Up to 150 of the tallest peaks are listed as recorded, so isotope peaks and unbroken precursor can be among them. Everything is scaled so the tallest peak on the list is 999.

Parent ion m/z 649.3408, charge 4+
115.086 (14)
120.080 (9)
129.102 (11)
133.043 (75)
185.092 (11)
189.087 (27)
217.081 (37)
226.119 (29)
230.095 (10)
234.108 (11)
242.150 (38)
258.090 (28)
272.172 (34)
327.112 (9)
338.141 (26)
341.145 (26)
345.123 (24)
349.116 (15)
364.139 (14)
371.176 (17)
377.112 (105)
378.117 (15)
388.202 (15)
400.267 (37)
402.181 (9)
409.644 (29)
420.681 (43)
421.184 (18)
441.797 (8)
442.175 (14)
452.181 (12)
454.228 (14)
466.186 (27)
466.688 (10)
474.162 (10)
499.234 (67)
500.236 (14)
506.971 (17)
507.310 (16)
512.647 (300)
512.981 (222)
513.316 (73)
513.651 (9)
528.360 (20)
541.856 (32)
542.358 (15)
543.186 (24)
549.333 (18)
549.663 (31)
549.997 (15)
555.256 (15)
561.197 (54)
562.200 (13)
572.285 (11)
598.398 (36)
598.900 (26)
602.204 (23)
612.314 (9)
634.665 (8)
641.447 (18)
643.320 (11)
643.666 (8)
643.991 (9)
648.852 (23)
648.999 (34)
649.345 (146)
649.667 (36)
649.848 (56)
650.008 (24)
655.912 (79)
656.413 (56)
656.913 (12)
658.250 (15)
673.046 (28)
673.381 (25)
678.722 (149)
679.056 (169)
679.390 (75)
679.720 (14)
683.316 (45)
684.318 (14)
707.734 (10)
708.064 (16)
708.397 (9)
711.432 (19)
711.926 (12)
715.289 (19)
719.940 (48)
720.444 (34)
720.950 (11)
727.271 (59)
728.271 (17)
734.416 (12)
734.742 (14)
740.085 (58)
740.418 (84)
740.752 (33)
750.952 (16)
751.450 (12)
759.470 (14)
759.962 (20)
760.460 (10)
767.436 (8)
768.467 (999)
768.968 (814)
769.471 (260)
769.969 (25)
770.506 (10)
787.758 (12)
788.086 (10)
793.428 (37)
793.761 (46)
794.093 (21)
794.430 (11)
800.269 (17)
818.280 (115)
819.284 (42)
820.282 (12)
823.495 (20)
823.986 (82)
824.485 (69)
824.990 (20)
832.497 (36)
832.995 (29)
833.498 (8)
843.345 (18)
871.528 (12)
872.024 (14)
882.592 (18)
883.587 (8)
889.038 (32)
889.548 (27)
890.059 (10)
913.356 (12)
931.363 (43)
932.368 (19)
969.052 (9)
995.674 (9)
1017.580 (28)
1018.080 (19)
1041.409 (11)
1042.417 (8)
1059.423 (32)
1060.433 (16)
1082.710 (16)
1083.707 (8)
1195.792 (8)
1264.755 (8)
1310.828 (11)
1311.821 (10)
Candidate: SEC[Carbamidomethyl]PSPC[Carbamidomethyl]LQPQDLSLLQIKKPR
P(correct): 99%
Modifications: carbamidomethylation on C3 and carbamidomethylation on C7; Theoretical neutral mass: 2593.3356 Da; Bond coverage: 18 of 21
Fragment annotation: 133.043 immonium C(cam), 185.092 internal PS, 189.087 a2, 217.081 b2, 226.119 internal QP, 230.095 internal C[Carbamidomethyl]P-CO, 242.150 internal LQ, 258.090 internal C[Carbamidomethyl]P, 272.172 y2, 327.112 internal C[Carbamidomethyl]PS-H2O, 341.145 internal PQD, 345.123 internal C[Carbamidomethyl]PS, 349.116 a3, 371.176 internal PC[Carbamidomethyl]L, 377.112 b3, 378.117 b3 13C, 400.267 y3, 402.181 internal C[Carbamidomethyl]LQ, 441.797 y7^2, 442.175 internal C[Carbamidomethyl]PSP, 454.228 internal PQDL, 474.162 b4, 499.234 internal PC[Carbamidomethyl]LQ, 500.236 internal PC[Carbamidomethyl]LQ 13C, 512.647 y13^3, 512.981 y13^3 13C, 513.316 y13^3 13C2, 513.651 y13^3 13C3, 528.360 y4, 541.856 y9^2, 542.358 y9^2 13C, 543.186 b5-H2O, 555.256 internal PSPC[Carbamidomethyl]L, 561.197 b5, 562.200 b5 13C, 598.398 y10^2, 598.900 y10^2 13C, 641.447 y5, 649.345 parent^4, 655.912 y11^2, 656.413 y11^2 13C, 656.913 y11^2 13C2, 658.250 b6, 678.722 y17^3, 679.056 y17^3 13C, 679.390 y17^3 13C2, 679.720 y17^3 13C3, 683.316 internal PSPC[Carbamidomethyl]LQ, 684.318 internal PSPC[Carbamidomethyl]LQ 13C, 707.734 y18^3, 708.064 y18^3 13C, 708.397 y18^3 13C2, 711.432 y12-NH3^2, 719.940 y12^2, 720.444 y12^2 13C, 720.950 y12^2 13C2, 740.085 y19^3, 740.418 y19^3 13C, 740.752 y19^3 13C2, 768.467 y13^2, 768.968 y13^2 13C, 769.471 y13^2 13C2, 769.969 y13^2 13C3, 793.428 y20^3, 793.761 y20^3 13C, 794.093 y20^3 13C2, 794.430 y20^3 13C3, 800.269 b7-H2O, 818.280 b7, 819.284 b7 13C, 820.282 b7 13C2, 823.495 y14-H2O^2, 823.986 y14-NH3^2, 824.485 y14-NH3^2 13C, 824.990 y14-NH3^2 13C2, 832.497 y14^2, 832.995 y14^2 13C, 833.498 y14^2 13C2, 882.592 y7, 889.038 y15^2, 889.548 y15^2 13C, 913.356 b8-H2O, 931.363 b8, 932.368 b8 13C, 969.052 y16^2, 995.674 y8, 1017.580 y17^2, 1018.080 y17^2 13C, 1041.409 b9-H2O, 1042.417 b9-H2O 13C, 1059.423 b9, 1060.433 b9 13C, 1082.710 y9, 1083.707 y9 13C, 1195.792 y10

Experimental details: Sample details: run type: standard. Fragmentation was carried out by HCD. No biological sample was used; the peptides were synthesised.